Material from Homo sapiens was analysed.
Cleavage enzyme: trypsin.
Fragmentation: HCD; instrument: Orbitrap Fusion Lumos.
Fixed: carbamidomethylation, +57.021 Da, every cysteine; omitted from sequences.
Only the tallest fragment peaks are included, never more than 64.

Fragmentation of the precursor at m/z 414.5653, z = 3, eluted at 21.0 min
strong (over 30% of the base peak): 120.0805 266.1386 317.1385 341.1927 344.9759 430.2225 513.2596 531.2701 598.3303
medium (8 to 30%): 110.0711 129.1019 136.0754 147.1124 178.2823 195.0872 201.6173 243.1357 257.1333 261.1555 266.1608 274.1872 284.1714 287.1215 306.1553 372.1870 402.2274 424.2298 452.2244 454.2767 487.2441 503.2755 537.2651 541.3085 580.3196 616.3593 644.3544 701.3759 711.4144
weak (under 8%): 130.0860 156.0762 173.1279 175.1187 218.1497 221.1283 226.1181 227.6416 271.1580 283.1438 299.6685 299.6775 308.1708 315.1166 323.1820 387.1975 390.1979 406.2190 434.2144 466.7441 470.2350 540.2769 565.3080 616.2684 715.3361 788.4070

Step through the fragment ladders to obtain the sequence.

For the precursor at m/z 414.5653 in charge state 3+, the neutral mass is 1240.674 Da.

y fragments, read from the C-terminus, starting with one water and one proton (19.018):
y1 147.1124: +128.0946 = K
y2 284.1714: +137.0590 = H
y3 341.1927: +57.0213 = G
y4 454.2767: +113.0840 = L/I
y5 541.3085: +87.0318 = S
y6 598.3303: +57.0218 = G
y7 711.4144: +113.0841 = L/I
Intact peptide (MH+) less the final y ion: 530.27 = a gap of unknown composition

b series, N-terminal residue first, counted from a proton (1.007):
b2 317.1385: +316.1312 = possibly C(+57.02) + R (order not shown)
b3 430.2225: +113.0840 = L/I
b4 531.2701: +101.0476 = T
b5 644.3544: +113.0843 = L/I
b6 701.3759: +57.0215 = G
b7 788.4070: +87.0311 = S

These singly charged ions give only part of the sequence: [gap 316.1312]LTLGSLGHK. L = Leu or Ile.

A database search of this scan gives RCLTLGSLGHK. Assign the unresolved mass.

The gap of 316.1312 is RC(+57.02), calculated 316.132.
The peptide's calculated mass is 1240.671 Da.

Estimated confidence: very strong
Peak annotations: [(147.1124, "y1+"), (284.1714, "y2+"), (341.1927, "y3+"), (454.2767, "y4+"), (227.6416, "y4++"), (541.3085, "y5+"), (271.1580, "y5++"), (598.3303, "y6+"), (299.6685, "y6++"), (711.4144, "y7+"), (317.1385, "b2+"), (430.2225, "b3+"), (531.2701, "b4+"), (266.1386, "b4++"), (644.3544, "b5+"), (701.3759, "b6+"), (788.4070, "b7+"), (129.1019, "y1-H2O+"), (130.0860, "y1-NH3+"), (266.1608, "y2-H2O+"), (323.1820, "y3-H2O+"), (580.3196, "y6-H2O+"), (513.2596, "b4-H2O+"), (257.1333, "b4-H2O++"), (402.2274, "a3+"), (503.2755, "a4+"), (616.3593, "a5+"), (195.0872, "internal GH"), (308.1708, "internal LGH"), (110.0711, "immonium H")]